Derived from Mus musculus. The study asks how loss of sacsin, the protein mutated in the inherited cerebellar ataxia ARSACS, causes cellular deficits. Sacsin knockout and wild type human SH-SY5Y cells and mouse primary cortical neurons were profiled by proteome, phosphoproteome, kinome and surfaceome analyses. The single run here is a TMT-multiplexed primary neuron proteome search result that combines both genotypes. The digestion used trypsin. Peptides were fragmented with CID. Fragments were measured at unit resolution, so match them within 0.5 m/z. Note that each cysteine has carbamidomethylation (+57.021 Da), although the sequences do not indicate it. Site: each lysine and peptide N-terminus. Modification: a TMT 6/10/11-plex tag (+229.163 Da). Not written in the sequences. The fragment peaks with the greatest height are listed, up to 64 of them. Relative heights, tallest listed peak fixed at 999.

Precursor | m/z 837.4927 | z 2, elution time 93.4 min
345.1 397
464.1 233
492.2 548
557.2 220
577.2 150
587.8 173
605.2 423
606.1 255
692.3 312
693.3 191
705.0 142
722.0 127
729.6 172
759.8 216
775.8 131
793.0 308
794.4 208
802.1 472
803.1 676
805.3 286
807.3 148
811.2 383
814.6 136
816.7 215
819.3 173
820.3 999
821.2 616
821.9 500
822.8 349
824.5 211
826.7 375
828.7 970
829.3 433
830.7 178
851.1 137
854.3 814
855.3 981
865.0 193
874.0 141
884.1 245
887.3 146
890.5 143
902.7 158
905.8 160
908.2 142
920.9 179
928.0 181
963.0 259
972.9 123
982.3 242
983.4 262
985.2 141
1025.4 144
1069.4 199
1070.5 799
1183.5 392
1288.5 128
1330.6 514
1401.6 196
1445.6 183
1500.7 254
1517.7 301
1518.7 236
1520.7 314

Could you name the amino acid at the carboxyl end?
Arginine, written R.

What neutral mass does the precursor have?
Multiplying (m/z − 1.00728) by 2 gives a neutral mass of 1672.971 Da.

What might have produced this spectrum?
DFLSQPSLGLLVR
Certainty: high

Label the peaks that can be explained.
345.1: b1, 464.1: a2, 492.2: b2, 557.2: y5, 577.2: a3, 605.2: b3, 692.3: b4, 820.3: b5, 821.2: b5 iso1, 828.7: p-H2O 2+, 854.3: y8, 1069.4: y10